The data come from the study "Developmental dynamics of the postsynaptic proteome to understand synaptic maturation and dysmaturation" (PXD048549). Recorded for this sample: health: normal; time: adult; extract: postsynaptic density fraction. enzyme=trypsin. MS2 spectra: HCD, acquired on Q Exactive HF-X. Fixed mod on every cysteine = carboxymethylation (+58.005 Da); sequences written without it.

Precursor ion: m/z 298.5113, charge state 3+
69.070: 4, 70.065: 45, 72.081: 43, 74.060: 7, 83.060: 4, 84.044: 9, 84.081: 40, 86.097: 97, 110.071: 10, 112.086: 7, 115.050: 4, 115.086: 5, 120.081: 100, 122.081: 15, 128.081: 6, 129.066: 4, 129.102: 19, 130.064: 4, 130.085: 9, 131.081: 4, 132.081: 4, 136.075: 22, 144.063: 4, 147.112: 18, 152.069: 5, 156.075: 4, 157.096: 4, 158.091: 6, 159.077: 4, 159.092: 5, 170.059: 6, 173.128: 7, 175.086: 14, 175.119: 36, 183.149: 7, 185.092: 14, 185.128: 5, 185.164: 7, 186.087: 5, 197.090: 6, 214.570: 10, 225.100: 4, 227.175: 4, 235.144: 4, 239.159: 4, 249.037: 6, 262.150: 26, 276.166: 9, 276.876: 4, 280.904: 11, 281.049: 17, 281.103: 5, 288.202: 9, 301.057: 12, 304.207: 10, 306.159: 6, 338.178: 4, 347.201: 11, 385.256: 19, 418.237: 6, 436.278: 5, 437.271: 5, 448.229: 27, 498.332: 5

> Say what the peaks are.
175.119 = y1 +R | 347.201 = y3 +AT | 418.237 = y4 +A | 276.166 = b2 +KF | 158.091 = y1-NH3 | 74.060 = imm. T | 84.081 = imm. K-NH3 | 86.097 = imm. L/I | 112.086 = imm. R-NH3 | 120.081 = imm. F

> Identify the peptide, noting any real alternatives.
KFSLAATR
Estimated probability: 90%
Other candidates: none

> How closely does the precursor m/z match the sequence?
The theoretical m/z is 298.5116, which gives an error of -1.1 ppm.

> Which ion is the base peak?
It is imm. F at m/z 120.081: the immonium ion of phenylalanine.